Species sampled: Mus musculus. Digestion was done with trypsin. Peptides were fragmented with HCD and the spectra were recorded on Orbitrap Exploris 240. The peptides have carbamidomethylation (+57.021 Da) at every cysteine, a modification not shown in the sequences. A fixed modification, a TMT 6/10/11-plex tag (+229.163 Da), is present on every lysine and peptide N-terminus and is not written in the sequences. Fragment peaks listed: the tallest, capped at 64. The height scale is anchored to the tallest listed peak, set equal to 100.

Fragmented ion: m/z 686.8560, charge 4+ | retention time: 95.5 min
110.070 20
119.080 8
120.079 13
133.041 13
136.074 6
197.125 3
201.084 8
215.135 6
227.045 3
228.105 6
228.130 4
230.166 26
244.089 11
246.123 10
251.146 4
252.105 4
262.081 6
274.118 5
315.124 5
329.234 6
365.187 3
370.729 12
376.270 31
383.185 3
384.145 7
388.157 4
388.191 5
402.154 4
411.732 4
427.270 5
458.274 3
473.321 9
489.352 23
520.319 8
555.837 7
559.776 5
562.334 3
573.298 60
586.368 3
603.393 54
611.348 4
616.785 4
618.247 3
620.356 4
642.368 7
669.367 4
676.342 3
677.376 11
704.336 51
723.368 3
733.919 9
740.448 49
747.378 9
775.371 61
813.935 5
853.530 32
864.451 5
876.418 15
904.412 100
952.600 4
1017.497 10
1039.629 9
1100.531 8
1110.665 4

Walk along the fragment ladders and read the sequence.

Precursor neutral mass is 2743.395 Da (m/z 686.8560, charge state 4+).

Beginning at water plus a proton (19.018), read the y ions from the C-terminus:
y1 376.270: +357.252 = K(+229.16)
y2 489.352: +113.082 = L/I
y3 603.393: +114.041 = N
y4 740.448: +137.055 = H
y5 853.530: +113.082 = L/I
y6 952.600: +99.070 = V
y7 1039.629: +87.029 = S
y8 1110.665: +71.036 = A
From the last y ion to the intact peptide (MH+): 1633.74 = an unresolved gap

Reading the b ions from the N-terminus, with a proton (1.007) as the start:
b1 329.234: +328.227 = V with the terminal +229.16
b2 458.274: +129.040 = E
b3 573.298: +115.024 = D
b4 704.336: +131.038 = M
b5 775.371: +71.035 = A
b6 904.412: +129.041 = E
b7 1017.497: +113.085 = L/I

Joining the ladders at b 1017.497 and y 1110.665: 617.25 = an unresolved gap

Sequence with mass gaps: VEDMAEL<gap 617.25>ASVLHNLK. I and L are not distinguished.

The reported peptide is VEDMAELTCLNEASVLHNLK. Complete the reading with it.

The gap of 617.25 is TC(cam)LNE, calculated 617.248.
Whole peptide: calculated 2743.429 Da, measured 2743.395.

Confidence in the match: confident
Fragment ions:
imm. H: 110.070
imm. C(cam): 133.041
internal LT-H2O: 197.125
internal AE: 201.084
internal LT: 215.135
internal LN: 228.130
cleaved tag: 230.166
internal NE: 244.089
internal CL-CO: 246.123
internal LH: 251.146
internal HN: 252.105
internal TC: 262.081
internal CL: 274.118
internal NEA: 315.124
b1: 329.234
internal LHN: 365.187
y4++: 370.729
y1: 376.270
internal CLN: 388.157
internal NEAS: 402.154
y5++: 427.270
b2: 458.274
y2: 489.352
y7++: 520.319
y8++: 555.837
b3: 573.298
y3-NH3: 586.368
y3: 603.393
y9-H2O++: 611.348
y9++: 620.356
a4: 676.342
y10++: 677.376
b4: 704.336
y11++: 733.919
y4: 740.448
a5: 747.378
b5: 775.371
y12++: 813.935
y5: 853.530
y13++: 864.451
a6: 876.418
b6: 904.412
y6: 952.600
b7: 1017.497
y7: 1039.629
b8-H2O: 1100.531
y8: 1110.665